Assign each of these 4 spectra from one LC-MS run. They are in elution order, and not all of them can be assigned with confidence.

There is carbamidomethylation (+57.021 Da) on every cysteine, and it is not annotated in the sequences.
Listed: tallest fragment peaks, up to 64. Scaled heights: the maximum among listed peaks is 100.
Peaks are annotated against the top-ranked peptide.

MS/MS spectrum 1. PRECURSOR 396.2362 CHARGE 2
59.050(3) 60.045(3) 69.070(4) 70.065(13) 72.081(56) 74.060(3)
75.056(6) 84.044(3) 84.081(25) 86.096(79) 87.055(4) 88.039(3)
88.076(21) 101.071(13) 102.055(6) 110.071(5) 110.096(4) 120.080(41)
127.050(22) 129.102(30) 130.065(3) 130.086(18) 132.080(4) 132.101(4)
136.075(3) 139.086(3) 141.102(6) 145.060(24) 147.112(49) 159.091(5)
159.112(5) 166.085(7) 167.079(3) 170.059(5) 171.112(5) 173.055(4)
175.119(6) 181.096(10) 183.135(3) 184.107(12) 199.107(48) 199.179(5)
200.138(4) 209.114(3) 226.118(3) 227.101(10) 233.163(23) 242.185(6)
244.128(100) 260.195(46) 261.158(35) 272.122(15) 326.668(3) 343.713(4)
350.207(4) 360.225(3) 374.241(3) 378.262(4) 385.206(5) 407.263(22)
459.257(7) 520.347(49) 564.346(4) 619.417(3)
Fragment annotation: [(72.081, "imm. V"), (84.081, "imm. K-NH3"), (86.096, "imm. L/I"), (88.039, "a1"), (120.080, "imm. F"), (129.102, "y1-H2O"), (130.086, "y1-NH3"), (145.060, "a2"), (147.112, "y1"), (173.055, "b2"), (233.163, "int. LF-CO"), (242.185, "y2-H2O"), (244.128, "a3"), (260.195, "y2"), (261.158, "int. LF"), (272.122, "b3"), (360.225, "int. VLF"), (374.241, "int. LFL"), (385.206, "b4"), (407.263, "y3"), (520.347, "y4"), (619.417, "y5")]
ID: DGVLFLK (40%); or DGVIFLK (40%)
These differ only by I and L, which have the same mass.

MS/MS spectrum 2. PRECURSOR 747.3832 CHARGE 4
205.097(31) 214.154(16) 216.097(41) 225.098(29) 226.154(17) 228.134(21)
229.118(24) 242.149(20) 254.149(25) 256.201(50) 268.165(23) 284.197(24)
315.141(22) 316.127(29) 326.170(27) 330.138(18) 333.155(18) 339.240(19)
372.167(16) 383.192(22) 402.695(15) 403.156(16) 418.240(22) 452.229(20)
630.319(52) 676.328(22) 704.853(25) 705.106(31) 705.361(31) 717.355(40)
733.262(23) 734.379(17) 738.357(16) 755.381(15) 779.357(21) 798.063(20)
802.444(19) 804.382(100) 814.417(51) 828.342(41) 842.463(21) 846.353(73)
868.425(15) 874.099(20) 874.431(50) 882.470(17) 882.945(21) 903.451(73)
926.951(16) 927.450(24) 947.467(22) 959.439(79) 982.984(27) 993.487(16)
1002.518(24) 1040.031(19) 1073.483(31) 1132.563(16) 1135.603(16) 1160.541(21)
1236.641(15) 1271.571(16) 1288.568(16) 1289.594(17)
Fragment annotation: [(242.149, "int. AVA"), (254.149, "int. GPV"), (268.165, "b3"), (326.170, "int. PVE"), (383.192, "int. GPVE"), (402.695, "y7^2+"), (418.240, "y3"), (452.229, "y8^2+"), (630.319, "y5"), (704.853, "y27^4+"), (705.106, "y27^4+ 13C"), (705.361, "y27^4+ 13C2"), (717.355, "y6"), (755.381, "b15-H2O^2+"), (798.063, "y23^3+"), (804.382, "y7"), (814.417, "y16^2+"), (874.099, "y25^3+"), (874.431, "y17-NH3^2+"), (882.945, "y17^2+"), (903.451, "y8"), (947.467, "y18^2+"), (982.984, "y19^2+"), (1002.518, "y9")]
ID: IGPVEVENALAEHPAVAESAVVSSPDKDR (90%)
Matched intensity: 44%; Bond coverage: 14 of 28

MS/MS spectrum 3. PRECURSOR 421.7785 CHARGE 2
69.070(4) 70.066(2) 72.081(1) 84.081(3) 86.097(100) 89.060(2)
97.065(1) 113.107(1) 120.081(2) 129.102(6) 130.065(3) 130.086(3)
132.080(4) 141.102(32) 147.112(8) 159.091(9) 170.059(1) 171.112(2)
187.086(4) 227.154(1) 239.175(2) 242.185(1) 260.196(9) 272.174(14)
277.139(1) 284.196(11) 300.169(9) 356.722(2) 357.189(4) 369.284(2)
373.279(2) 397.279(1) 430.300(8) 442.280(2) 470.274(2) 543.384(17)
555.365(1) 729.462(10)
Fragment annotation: [(84.081, "imm. K-NH3"), (86.097, "imm. L/I"), (129.102, "y1-H2O"), (130.086, "y1-NH3"), (147.112, "y1"), (159.091, "imm. W"), (171.112, "int. LG"), (242.185, "y2-H2O"), (260.196, "y2"), (272.174, "a2"), (284.196, "int. LLG"), (300.169, "b2"), (373.279, "y3"), (397.279, "int. LLGL"), (430.300, "y4"), (442.280, "a4"), (470.274, "b4"), (543.384, "y5")]
ID: WLLGLLK (99%)
Matched intensity: 72%; Bond coverage: 5 of 6

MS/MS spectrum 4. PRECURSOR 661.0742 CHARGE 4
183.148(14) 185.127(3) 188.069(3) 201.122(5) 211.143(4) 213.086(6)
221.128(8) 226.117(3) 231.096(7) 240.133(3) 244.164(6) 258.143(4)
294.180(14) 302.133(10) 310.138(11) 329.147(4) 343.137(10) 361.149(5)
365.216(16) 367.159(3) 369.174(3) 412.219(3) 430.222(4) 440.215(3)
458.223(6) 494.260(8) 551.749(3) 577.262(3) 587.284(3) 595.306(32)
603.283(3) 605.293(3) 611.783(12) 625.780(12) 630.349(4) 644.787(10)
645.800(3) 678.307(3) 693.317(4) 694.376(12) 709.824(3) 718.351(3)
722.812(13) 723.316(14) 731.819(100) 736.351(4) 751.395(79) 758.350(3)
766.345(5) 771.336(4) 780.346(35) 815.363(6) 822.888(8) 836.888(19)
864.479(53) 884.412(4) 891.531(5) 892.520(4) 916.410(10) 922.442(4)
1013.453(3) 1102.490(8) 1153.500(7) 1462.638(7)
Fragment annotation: [(240.133, "int. GVT-H2O"), (258.143, "int. GVT"), (294.180, "y2"), (302.133, "int. TEA"), (310.138, "int. PPD"), (343.137, "int. SSW-H2O"), (361.149, "int. SSW"), (365.216, "y3"), (367.159, "int. GPPD"), (494.260, "y4"), (595.306, "y5"), (694.376, "y6"), (751.395, "y7"), (864.479, "y8")]
ID: ASSWWAHVEM[+15.9949]GPPDPILGVTEAFK (85%)
Matched intensity: 39%; Bond coverage: 7 of 23

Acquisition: Recorded for this sample: genotype: wild type; material: liver. Proteins were digested with trypsin. Tandem mass spectra were obtained by HCD.